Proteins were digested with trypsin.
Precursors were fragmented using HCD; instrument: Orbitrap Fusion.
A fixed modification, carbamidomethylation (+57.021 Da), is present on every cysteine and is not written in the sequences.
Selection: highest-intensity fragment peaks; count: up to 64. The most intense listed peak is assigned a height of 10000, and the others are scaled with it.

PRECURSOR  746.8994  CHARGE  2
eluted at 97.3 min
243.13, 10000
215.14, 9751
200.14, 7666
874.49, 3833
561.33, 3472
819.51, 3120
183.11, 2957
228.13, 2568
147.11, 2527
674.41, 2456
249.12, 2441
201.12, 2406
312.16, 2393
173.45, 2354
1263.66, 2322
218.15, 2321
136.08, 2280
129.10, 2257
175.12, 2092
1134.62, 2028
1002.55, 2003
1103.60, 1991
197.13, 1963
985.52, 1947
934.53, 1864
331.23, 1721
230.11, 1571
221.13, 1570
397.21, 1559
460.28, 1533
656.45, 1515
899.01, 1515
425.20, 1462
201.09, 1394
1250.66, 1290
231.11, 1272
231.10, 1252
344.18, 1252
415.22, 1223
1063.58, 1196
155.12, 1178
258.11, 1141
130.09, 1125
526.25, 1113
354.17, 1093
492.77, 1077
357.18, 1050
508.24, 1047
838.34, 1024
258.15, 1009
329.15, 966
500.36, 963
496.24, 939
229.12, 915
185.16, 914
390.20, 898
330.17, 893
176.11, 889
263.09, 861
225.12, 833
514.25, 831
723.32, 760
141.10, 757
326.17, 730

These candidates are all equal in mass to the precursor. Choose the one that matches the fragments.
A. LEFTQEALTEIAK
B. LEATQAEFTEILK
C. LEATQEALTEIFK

A: LEFTQEALTEIAK. The matched b and y ions number 12 for A, 4 for B and 4 for C.

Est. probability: 0.99
Peak assignments: 147.11 y1, 218.15 y2, 331.23 y3, 460.28 y4, 561.33 y5, 674.41 y6, 874.49 y8, 1002.55 y9, 1103.60 y10, 1250.66 y11, 243.13 b2, 390.20 b3, 129.10 y1-H2O, 130.09 y1-NH3, 200.14 y2-H2O, 201.12 y2-NH3, 985.52 y9-NH3, 492.77 y9-H2O++, 225.12 b2-H2O, 215.14 a2, 201.09 int(EA), 221.13 int(FT-CO), 230.11 int(TQ), 231.10 int(TE), 231.11 int(FT-H2O), 249.12 int(FT), 258.11 int(QE), 326.17 int(LTE-H2O), 329.15 int(QEA), 344.18 int(LTE), 415.22 int(EALT)